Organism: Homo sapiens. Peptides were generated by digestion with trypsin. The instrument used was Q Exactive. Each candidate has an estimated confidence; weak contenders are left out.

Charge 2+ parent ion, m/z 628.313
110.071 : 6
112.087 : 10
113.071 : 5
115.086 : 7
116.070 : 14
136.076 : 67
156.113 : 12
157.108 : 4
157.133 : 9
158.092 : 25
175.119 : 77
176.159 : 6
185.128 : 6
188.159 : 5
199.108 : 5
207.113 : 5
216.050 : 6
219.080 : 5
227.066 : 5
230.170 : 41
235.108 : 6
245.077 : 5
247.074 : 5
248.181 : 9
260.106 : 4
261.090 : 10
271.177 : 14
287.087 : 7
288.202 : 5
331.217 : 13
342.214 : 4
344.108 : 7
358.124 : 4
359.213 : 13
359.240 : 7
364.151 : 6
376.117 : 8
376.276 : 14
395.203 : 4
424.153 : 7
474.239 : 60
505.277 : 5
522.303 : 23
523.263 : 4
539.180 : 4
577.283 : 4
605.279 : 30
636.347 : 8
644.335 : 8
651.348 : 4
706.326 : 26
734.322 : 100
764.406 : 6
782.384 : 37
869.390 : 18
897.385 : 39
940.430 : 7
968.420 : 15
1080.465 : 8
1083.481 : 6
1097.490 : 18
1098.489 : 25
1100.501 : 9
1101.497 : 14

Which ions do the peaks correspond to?
175.119 -> y1 +R, 288.202 -> y2 +L, 359.240 -> y3 +A, 522.303 -> y4 +Y, 651.348 -> y5 +E, 782.384 -> y6 +M, 359.213 -> b1 +[+229.1629]-E, 474.239 -> b2 +D, 605.279 -> b3 +M, 734.322 -> b4 +E, 897.385 -> b5 +Y, 968.420 -> b6 +A, 157.108 -> y1-H2O, 158.092 -> y1-NH3, 271.177 -> y2-NH3, 342.214 -> y3-NH3, 505.277 -> y4-NH3, 331.217 -> a1, 577.283 -> a3, 706.326 -> a4, 869.390 -> a5, 940.430 -> a6, 157.133 -> internal AL-CO, 185.128 -> internal AL, 207.113 -> internal YA-CO, 219.080 -> internal DM-CO, 235.108 -> internal YA, 247.074 -> internal DM, 261.090 -> internal ME, 364.151 -> internal EYA, 376.117 -> internal DME, 424.153 -> internal MEY, 539.180 -> internal DMEY, 112.087 -> immonium R-NH3, 136.076 -> immonium Y, 230.170 -> cleaved tag

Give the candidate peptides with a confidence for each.
#1 [+229.1629]-EDMEYALR, confident

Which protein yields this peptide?
Serine/arginine-rich splicing factor 9 (SRSF9, Q13242), residues 156 to 163.

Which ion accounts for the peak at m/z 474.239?
The peak at m/z 474.239 is the ion b2, which here means the first 2 residues (ED), charge 1+.